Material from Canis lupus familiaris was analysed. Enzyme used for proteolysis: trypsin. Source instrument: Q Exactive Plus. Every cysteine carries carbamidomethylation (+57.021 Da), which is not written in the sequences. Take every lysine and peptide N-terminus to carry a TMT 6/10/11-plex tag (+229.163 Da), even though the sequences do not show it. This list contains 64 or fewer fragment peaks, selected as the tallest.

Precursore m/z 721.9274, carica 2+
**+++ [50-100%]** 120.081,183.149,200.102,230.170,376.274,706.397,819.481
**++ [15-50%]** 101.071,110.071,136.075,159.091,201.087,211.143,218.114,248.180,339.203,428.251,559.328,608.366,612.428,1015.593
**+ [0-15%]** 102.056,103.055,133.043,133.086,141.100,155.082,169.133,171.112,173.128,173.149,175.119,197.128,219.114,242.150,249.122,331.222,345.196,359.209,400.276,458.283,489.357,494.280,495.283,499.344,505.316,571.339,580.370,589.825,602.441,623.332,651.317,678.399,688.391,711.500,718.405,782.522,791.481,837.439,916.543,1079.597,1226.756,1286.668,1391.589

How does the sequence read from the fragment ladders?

Neutral precursor mass: 1441.840 Da, from m/z 721.9274 at charge 2+.

In the b series, reading runs from the N-terminus and begins at a proton (1.007):
b1 345.196: +344.189 = D with the terminal +229.16
b2 458.283: +113.087 = L/I
b3 559.328: +101.045 = T
b4 706.397: +147.069 = F
b5 819.481: +113.084 = L/I
b6 916.543: +97.062 = P
b7 1015.593: +99.050 = V
MH+ - H2O - last b ion: 409.24 = an unresolved gap

That gives DLTFLPV[gap 409.24]; these steps do not settle the rest. Mass does not tell L from I, so L stands for either.

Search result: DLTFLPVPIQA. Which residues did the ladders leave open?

The gap of 409.24 is PIQA, calculated 409.233.
Whole peptide: calculated 1441.838 Da, measured 1441.840.

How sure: near certain
Assignments: immonium Q at 101.071; immonium F at 120.081; y2-H2O at 200.102; y2-NH3 at 201.087; y2 at 218.114; y2 isotope at 219.114; cleaved tag at 230.170; int. PIQ at 339.203; b1 at 345.196; y4 at 428.251; b2 at 458.283; b3 at 559.328; a4 at 678.399; b4-H2O at 688.391; b4 at 706.397; a5 at 791.481; b5 at 819.481; b6 at 916.543; b7 at 1015.593